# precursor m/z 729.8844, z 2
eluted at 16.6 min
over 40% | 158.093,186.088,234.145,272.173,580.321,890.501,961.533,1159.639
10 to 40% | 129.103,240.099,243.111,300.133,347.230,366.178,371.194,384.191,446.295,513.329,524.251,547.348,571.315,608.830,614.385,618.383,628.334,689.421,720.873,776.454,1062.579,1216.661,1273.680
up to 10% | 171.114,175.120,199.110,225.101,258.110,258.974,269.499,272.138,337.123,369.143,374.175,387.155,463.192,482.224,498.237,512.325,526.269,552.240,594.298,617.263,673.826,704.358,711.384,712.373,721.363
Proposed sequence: NAGGPTANSAATVISK
Estimated probability: 99%
Next best: none found
PTMs: none; Elemental formula: C60H103N19O23; Precursor mass error: +4.7 ppm; Share of listed intensity explained: 71%; Bond coverage: 13 of 15; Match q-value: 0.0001; Residues whose order the peaks leave open: N1-A2, S15-K16
Interpreted peaks: y2 = 234.145 | y3 = 347.230 | y4 = 446.295 | y5 = 547.348 | y6 = 618.383 | y7 = 689.421 | y8 = 776.454 | y9 = 890.501 | y10 = 961.533 | y11 = 1062.579 | y12 = 1159.639 | y12(2+) = 580.321 | y13 = 1216.661 | y13(2+) = 608.830 | y14 = 1273.680 | b2 = 186.088 | b3 = 243.111 | b4 = 300.133 | b6 = 498.237 | y1-H2O = 129.103 | y12-H2O(2+) = 571.315 | y14-H2O(2+) = 628.334 | b3-H2O = 225.101 | b7-NH3 = 552.240 | a2 = 158.093 | a4 = 272.138 | precursor-H2O(2+) = 720.873 | precursor-NH3(2+) = 721.363 | PT-CO internal = 171.114 | PT internal = 199.110 | PTAN internal = 384.191

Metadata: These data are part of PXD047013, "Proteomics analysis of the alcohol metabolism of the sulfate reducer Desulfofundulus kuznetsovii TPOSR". Organism(s): Desulfofundulus sp. TPOSR. Experimental condition: strain: TPOSR (DSM 110707); genome: GCF_011393055.1; material: cells; treatment: lactate (20 mM) as electron donor; time: mid-exponential phase. The proteins were cleaved with trypsin. Fragment spectra were generated by HCD and measured on Orbitrap Exploris 480.